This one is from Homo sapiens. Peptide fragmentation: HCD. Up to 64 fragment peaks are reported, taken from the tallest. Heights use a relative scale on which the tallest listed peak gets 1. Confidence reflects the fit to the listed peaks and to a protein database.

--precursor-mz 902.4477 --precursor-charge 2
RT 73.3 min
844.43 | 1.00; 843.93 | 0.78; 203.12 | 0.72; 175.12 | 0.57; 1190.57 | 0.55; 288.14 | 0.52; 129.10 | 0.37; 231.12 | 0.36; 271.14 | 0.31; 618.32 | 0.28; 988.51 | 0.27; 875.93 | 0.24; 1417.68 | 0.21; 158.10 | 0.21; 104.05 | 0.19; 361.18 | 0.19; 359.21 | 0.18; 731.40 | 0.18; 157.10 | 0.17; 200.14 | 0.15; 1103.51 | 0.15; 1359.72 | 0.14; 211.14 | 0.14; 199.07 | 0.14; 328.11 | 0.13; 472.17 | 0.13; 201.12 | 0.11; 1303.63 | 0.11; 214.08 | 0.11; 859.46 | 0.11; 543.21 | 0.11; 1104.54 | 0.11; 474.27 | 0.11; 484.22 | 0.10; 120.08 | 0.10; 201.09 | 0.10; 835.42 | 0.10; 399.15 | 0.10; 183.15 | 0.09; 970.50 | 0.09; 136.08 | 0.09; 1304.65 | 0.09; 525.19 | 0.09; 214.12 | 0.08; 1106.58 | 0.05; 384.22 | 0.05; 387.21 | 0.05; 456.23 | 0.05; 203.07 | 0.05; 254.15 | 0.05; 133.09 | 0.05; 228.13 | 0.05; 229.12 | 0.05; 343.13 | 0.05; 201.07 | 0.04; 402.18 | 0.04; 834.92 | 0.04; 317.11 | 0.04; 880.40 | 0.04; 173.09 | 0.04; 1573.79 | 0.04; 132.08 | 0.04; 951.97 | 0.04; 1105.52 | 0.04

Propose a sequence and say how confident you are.
MVGVNISDEQLGSIADR
Posterior probability: 99%
Not ruled out: n/a

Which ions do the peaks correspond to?
| m/z | ion |
|---|---|
| 203.12 | a2 |
| 175.12 | y1 |
| 1190.57 | y11 |
| 288.14 | b3 |
| 129.10 | internal VG-CO |
| 231.12 | b2 |
| 271.14 | internal GVN |
| 618.32 | y6 |
| 988.51 | y9 |
| 1417.68 | y13 |
| 104.05 | imm. M |
| 361.18 | y3 |
| 359.21 | a4 |
| 731.40 | y7 |
| 157.10 | internal VG |
| 200.14 | internal NI-CO |
| 1103.51 | y10 |
| 201.12 | internal IS |
| 1303.63 | y12 |
| 859.46 | y8 |
| 474.27 | y4 |
| 484.22 | b5-NH3 |
| 970.50 | y9-H2O |
| 214.12 | internal VN |
| 384.22 | internal GVNI |
| 387.21 | b4 |
| 203.07 | internal SD |
| 228.13 | internal NI |
| 1573.79 | y15 |

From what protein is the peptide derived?
Calcineurin B homologous protein 1 (CHP1, Q99653), residues 142 to 158.

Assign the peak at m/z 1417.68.
The peak at m/z 1417.68 is y13: the last 13 residues (NISDEQLGSIADR), charge 1+.

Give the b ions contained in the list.
b2, b3 and b4.